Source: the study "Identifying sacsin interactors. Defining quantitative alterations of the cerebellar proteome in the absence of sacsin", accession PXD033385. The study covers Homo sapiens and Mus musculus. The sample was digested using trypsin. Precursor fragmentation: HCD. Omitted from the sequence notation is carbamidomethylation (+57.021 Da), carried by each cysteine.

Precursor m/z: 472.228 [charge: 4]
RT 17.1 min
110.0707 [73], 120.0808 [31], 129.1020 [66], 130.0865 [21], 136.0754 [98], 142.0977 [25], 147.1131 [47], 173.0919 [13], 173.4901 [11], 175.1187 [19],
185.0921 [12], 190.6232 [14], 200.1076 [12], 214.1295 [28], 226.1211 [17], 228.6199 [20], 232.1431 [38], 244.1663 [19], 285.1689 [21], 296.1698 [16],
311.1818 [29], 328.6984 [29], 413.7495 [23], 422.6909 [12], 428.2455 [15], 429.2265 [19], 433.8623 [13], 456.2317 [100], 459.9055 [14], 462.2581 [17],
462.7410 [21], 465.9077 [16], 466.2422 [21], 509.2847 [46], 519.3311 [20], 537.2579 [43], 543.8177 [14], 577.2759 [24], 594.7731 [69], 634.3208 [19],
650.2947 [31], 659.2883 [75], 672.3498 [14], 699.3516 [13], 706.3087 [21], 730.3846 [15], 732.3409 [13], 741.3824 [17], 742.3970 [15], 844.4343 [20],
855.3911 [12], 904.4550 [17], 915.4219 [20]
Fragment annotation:
175.1187: y1 +R
296.1698: y4^2 +YRP
429.2265: y6^2 +HE
537.2579: y8^2 +ES
594.7731: y9^2 +D
659.2883: y10^2 +E
577.2759: y14^3
285.1689: b2 +RQ
200.1076: b3^2 +N
456.2317: b4 +G
228.6199: b4^2
650.2947: y10-H2O^2
110.0707: imm. H
136.0754: imm. Y
Top candidate: RQNGIEDESHEYRPR
ID confidence: secure
Next best: none close
Modifications: none | Formula: C77H120N28O28 | Monoisotopic mass: 1884.8827 Da | Cleavages seen: 10 of 14 | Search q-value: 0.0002 | Observed mass: 1884.883 Da | Residues whose order the peaks leave open: E8-S9, H10-E11, Y12-P14